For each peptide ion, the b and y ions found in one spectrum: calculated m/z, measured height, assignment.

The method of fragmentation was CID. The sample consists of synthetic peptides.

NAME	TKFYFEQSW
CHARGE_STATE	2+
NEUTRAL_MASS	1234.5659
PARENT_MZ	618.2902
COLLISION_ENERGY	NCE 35
> 205.097 16 y1;
> 230.150 26 b2;
> 292.129 35 y2;
> 344.179 1 b5 2+;
> 377.218 9 b3;
> 408.700 1 b6 2+;
> 420.188 21 y3;
> 472.729 1 b7 2+;
> 516.245 5 b8 2+;
> 540.282 85 b4;
> 549.230 46 y4;
> 567.766 4 y8 2+;
> 687.350 84 b5;
> 696.299 80 y5;
> 816.393 43 b6;
> 859.362 15 y6;
> 944.451 53 b7;
> 1006.430 100 y7;
> 1031.483 61 b8;
> 1134.526 1 y8
//

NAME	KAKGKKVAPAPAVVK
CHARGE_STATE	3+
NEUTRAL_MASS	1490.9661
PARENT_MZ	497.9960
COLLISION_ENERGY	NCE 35
> 147.113 2 y1;
> 173.128 1 y3 2+;
> 193.132 1 b4 2+;
> 200.139 3 b2;
> 246.181 3 y2;
> 257.173 2 y5 2+;
> 257.179 2 b5 2+;
> 292.692 1 y6 2+;
> 321.227 15 b6 2+;
> 328.234 3 b3;
> 341.218 37 y7 2+;
> 345.250 1 y3;
> 370.761 15 b7 2+;
> 376.737 8 y8 2+;
> 385.256 3 b4;
> 406.279 69 b8 2+;
> 416.287 5 y4;
> 426.271 4 y9 2+;
> 490.319 15 y10 2+;
> 490.324 15 b10 2+;
> 513.340 29 y5;
> 513.351 29 b5;
> 554.366 3 y11 2+;
> 574.369 6 b12 2+;
> 582.877 13 y12 2+;
> 584.377 7 y6;
> 623.903 35 b13 2+;
> 641.446 10 b6;
> 646.924 26 y13 2+;
> 673.438 55 b14 2+;
> 681.429 82 y7;
> 682.443 100 y14 2+;
> 740.514 7 b7;
> 752.466 22 y8;
> 811.551 13 b8;
> 851.535 13 y9;
> 979.630 2 y10;
> 979.641 2 b10
//

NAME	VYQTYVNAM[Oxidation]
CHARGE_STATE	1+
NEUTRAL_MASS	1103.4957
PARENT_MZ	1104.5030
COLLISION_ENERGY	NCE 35
> 351.133 3 y3;
> 391.198 5 b3;
> 450.202 15 y4;
> 492.245 5 b4;
> 613.265 14 y5;
> 655.309 30 b5;
> 714.313 14 y6;
> 754.377 64 b6;
> 842.371 14 y7;
> 868.420 27 b7;
> 939.457 100 b8;
> 1005.435 3 y8
//